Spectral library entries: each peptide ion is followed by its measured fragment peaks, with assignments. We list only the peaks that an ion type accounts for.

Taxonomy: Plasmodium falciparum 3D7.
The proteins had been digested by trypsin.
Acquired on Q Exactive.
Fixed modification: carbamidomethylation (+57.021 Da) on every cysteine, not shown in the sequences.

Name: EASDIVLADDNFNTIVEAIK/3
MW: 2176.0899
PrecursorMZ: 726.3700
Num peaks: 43
120.079 50 imm. F
129.102 13 y1-18
130.086 13 y1-17
147.113 37 y1
157.134 7 internal LA-28
173.093 12 a2
183.077 18 b2-18
185.056 5 internal SD-18
185.129 10 internal LA
185.165 20 internal IV-28
187.071 7 internal AD
187.144 7 internal TI-28
201.087 8 b2
201.124 8 internal DI-28
203.066 9 internal SD
213.161 27 internal IV
215.140 8 internal TI
229.118 16 internal DI
230.076 5 internal DN
260.198 26 y2
262.118 7 internal NF
270.109 13 b3-18
300.156 26 internal LAD
302.100 6 internal ADD
316.149 11 internal SDI
329.184 7 internal NTI
331.234 22 y3
345.106 7 internal DDN
385.136 100 b4-18
403.146 12 b4
415.222 7 internal SDIV
442.268 12 y4-18
460.277 38 y4
498.223 54 b5-18
516.229 29 b5
559.346 81 y5
597.291 31 b6-18
615.303 17 b6
672.428 28 y6
773.478 39 y7
869.505 12 y8-18
870.497 16 y8-17
887.517 52 y8
Estimated probability: 0.99

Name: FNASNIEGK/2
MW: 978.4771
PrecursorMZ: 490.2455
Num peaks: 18
129.103 49 y1-18
130.086 17 y1-17
147.113 26 y1
204.134 29 y2
234.123 6 a2
245.092 29 b2-17
262.118 59 b2
273.118 4 internal NAS
315.167 27 y3-18
333.180 24 y3
386.204 5 internal ASNI
403.156 13 b4-17
446.262 13 y4
560.305 18 y5
647.333 36 y6
718.371 100 y7
815.392 20 y8-17
832.415 20 y8
Estimated probability: 0.99

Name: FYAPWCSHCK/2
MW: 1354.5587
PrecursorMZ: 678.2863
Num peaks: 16
129.103 4 y1-18
130.086 1 y1-17
136.076 15 imm. Y
147.113 3 y1
159.092 1 imm. W
283.144 53 a2
307.143 4 y2
311.139 40 b2
382.176 3 b3
430.666 3 y6-17^2
444.203 3 y3
531.235 3 y4
691.265 12 y5
877.344 12 y6
974.394 100 y7
1045.426 27 y8
Estimated probability: 0.99

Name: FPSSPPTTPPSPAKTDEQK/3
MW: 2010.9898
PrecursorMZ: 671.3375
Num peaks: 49
120.078 5 imm. F
129.103 5 y1-18
130.086 2 y1-17
147.113 2 y1
157.097 3 internal PS-28
167.082 1 internal PS-18
185.092 5 internal PS
195.113 1 internal PP
217.133 9 a2
245.128 8 b2
254.114 5 internal PSS-18
257.161 2 y2-18
258.144 3 y2-17
264.134 1 internal SPP-18
272.124 2 internal PSS
275.170 4 y2
282.144 6 internal SPP
314.150 3 b3-18
332.160 3 b3
353.181 2 internal PSPA
379.199 3 internal PPSP
386.203 4 y3-18
391.197 3 a4
397.208 4 internal PPTT
401.183 6 b4-18
404.212 3 y3
419.192 2 b4
450.236 2 internal PPSPA
590.799 2 y11-17^2
620.289 4 y5
696.332 2 b7-18
714.347 1 b7
748.388 2 y6
788.390 4 y15-18^2
788.905 4 y15-17^2
815.390 8 b8
819.431 2 y7
840.926 4 y16^2
884.441 4 y17^2
916.469 20 y8
1003.502 4 y9
1100.556 14 y10
1179.587 5 y11-18
1197.608 72 y11
1496.749 16 y14
1576.798 2 y15-17
1593.800 100 y15
1662.828 9 y16-18
1864.932 14 y18
Estimated probability: 0.99

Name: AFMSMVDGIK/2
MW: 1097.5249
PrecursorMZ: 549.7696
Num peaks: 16
129.102 9 y1-18
130.086 6 y1-17
147.112 12 y1
191.086 5 internal MS-28
191.118 100 a2
219.079 7 internal MS
219.113 47 b2
317.218 36 y3
419.176 3 b4-18
432.246 14 y4
531.315 17 y5
662.356 24 y6
731.379 3 y7-18
749.384 94 y7
862.416 7 y8-18
880.429 99 y8
Estimated probability: 0.99

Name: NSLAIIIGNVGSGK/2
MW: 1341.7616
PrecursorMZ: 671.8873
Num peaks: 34
129.102 9 y1-18
147.113 5 y1
173.129 12 internal SL-28
174.088 7 a2
185.129 5 internal LA
201.124 4 internal SL
202.082 32 b2
204.134 3 y2
214.118 3 internal NV
271.138 2 internal GNV
272.161 10 internal SLA
285.154 4 internal IGN
287.172 12 a3
291.167 17 y3
297.155 18 b3-18
298.138 5 b3-17
298.213 6 internal LAI
315.166 82 b3
348.188 35 y4
368.192 12 b4-18
369.177 13 b4-17
386.203 70 b4
447.257 15 y5
471.294 3 a5
481.277 7 b5-18
499.286 19 b5
561.300 5 y6
601.300 7 y7-17
612.376 7 b6
618.322 100 y7
731.407 73 y8
844.490 97 y9
957.574 52 y10
1028.608 45 y11
Estimated probability: 0.99